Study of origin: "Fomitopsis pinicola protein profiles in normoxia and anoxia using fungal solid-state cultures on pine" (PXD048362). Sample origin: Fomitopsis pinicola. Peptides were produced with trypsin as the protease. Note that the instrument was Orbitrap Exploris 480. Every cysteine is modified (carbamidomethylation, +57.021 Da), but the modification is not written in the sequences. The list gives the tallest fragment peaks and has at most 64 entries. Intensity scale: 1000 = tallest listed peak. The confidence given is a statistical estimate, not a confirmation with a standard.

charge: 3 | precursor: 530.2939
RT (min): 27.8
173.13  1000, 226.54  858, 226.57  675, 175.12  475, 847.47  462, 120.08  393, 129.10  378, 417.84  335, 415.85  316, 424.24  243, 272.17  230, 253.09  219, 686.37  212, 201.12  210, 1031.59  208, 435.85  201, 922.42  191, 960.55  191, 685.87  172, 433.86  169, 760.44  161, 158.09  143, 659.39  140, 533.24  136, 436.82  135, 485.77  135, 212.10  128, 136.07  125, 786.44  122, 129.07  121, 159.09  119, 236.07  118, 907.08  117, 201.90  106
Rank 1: SLQQTAISTNIKER (almost certain)
Modifications: none
Precursor mass error: +1.2 ppm
Share of listed intensity explained: 40%
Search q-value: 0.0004
Precursor neutral mass: 1587.860 Da
Order not fixed by the main ion series: S1-L2, Q3-T5, N10-E13
Interpreted peaks: 175.12 y_1 +R, 659.39 y_5, 760.44 y_6 +T, 847.47 y_7 +S, 424.24 y_7++, 960.55 y_8 +I, 1031.59 y_9 +A, 201.12 b_2 +SL, 158.09 y_1-NH3, 685.87 y_12-H2O++, 686.37 y_12-NH3++, 173.13 a_2